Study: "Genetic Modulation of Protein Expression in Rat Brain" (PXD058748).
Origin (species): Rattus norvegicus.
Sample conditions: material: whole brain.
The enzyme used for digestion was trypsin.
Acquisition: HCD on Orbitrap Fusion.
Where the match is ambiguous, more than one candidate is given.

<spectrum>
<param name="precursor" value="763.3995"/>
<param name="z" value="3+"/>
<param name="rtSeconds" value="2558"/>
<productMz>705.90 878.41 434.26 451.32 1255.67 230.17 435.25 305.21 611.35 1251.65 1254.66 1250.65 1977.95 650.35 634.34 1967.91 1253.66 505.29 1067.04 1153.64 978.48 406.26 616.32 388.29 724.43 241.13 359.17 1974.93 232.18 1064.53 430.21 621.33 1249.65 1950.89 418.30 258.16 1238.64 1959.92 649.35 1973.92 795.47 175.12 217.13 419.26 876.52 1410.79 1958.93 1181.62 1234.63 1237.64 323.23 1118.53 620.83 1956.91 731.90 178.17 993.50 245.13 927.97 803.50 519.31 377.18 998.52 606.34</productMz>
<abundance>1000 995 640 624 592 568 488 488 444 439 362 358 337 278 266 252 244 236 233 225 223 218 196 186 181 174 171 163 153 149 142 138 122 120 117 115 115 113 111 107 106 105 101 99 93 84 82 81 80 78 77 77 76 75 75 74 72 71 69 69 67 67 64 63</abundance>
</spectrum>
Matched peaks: cleaved tag (305.21), PFN internal (359.17), a1 (406.26), PFNA internal (430.21), b1 (434.26), y1 (451.32), b2 (505.29), a3 (606.34), y2 (611.35), b3-H2O (616.32), b3 (634.34), y9++ (705.90), y3 (724.43), y4 (795.47), b5 (878.41), y13++ (927.97), b7-NH3 (1118.53), y7 (1153.64), y9 (1410.79)
Best match: (+304.21)-EAEEDTRPFNALC(+57.02)K(+304.21)
Estimated confidence: 99%
Modified residues: a TMTpro tag on the N-terminus, carbamidomethylation on C13 and a TMTpro tag on K14
Precursor error: +0.1 ppm
Observed mass: 2287.177 Da
Order not shown by the fragments: E4-D5, T6-R7, P8-N10